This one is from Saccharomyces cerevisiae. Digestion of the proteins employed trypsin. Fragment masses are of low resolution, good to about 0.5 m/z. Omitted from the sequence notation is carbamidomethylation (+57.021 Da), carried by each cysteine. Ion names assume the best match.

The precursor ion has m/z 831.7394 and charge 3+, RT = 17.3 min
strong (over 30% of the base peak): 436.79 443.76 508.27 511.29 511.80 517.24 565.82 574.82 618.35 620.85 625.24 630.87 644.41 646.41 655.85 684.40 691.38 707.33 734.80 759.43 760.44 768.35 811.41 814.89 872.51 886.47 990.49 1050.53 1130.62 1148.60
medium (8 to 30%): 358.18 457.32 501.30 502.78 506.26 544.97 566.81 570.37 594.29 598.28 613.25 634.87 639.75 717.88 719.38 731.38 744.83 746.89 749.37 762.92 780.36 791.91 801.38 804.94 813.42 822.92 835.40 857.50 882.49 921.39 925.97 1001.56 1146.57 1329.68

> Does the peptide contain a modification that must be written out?
No reportable modification.

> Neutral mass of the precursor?
Applying (m/z − 1.00728) × 3 yields 2492.196 Da.

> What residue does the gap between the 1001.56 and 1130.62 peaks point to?
The difference is 129.06, which corresponds to glutamate (E), residue mass 129.04.

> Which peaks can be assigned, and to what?
y5 644.41
y6 +D 759.43
y7 +I 872.51
y7^2 436.79
y8 +E 1001.56
y8^2 501.30
y9 +E 1130.62
b5 570.37
b6 +N 684.40
b8 +SD 886.47
b8^2 443.76
b10 +YV 1148.60
b10^2 574.82
b11^2 +S 618.35
b13^2 +QE 746.89
b14^2 +E 811.41
y9^2 or b10-H2O^2 565.82
y6 M+1 760.44

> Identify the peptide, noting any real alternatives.
KLQEANSDYVSQEEIDELVQR (99%)

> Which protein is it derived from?
GTP-binding protein RHO5 (RHO5, P53879), residues 169 to 189.

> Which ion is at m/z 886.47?
The peak at m/z 886.47 comes from b8, that is, the first 8 residues (KLQEANSD), charge 1+.

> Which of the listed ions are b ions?
b5, b6, b8, b10, b11, b13 and b14.